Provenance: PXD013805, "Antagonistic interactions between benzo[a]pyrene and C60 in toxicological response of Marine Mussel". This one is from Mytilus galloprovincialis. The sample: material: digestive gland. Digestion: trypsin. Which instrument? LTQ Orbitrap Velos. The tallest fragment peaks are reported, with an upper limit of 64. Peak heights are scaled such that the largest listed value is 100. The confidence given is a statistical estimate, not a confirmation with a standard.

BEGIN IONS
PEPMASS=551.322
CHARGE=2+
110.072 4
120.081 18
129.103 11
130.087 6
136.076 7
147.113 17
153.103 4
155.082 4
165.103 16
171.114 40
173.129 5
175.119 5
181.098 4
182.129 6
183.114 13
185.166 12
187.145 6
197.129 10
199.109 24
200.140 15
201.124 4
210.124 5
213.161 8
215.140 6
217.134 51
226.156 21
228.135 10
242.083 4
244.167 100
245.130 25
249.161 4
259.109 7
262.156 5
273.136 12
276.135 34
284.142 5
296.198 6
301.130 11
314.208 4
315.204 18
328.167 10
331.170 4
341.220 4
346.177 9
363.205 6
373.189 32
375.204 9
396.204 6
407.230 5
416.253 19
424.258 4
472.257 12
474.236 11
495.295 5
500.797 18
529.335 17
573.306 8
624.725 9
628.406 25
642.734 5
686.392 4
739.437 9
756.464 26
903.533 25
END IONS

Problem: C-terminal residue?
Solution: K = lysine.

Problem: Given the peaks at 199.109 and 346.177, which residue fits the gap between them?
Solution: With a residue mass of 147.068, phenylalanine (F) matches the gap of 147.068.

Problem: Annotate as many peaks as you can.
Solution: y1 147.11, y2 244.17, y3 315.20, y4 416.25, y5 529.34, y6 628.41, y7 756.46, y8 903.53, y9^2 500.80, b2 199.11, b3 346.18, b4 474.24, b5 573.31, b6 686.39, y1-18 129.10, y1-17 130.09, y2-18 226.16, y7-17 739.44, b2-18 181.10, b3-18 328.17, a2 171.11, int. VI-28 185.17, int. IT-28 187.15, int. IT-18 197.13, int. QV-28 200.14, int. VI 213.16, int. IT 215.14, int. PF-28 217.13, int. QV 228.14, int. PF 245.13, int. FQ 276.14, int. VIT-18 296.20, int. VIT 314.21, int. QVI 341.22, int. PFQ 373.19, int. FQV 375.20, int. PFQV 472.26, F immonium 120.08

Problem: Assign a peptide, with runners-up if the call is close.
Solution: TPFQVITAPK, probability 0.99

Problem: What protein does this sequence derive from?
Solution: Uncharacterized protein (MGAL_10B087221, A0A8B6CZF3), residues 2877 to 2886.

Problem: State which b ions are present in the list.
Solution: b2, b3, b4, b5 and b6.

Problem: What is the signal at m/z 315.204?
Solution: Identity of m/z 315.204: y3 - the last 3 residues (APK), charge 1+.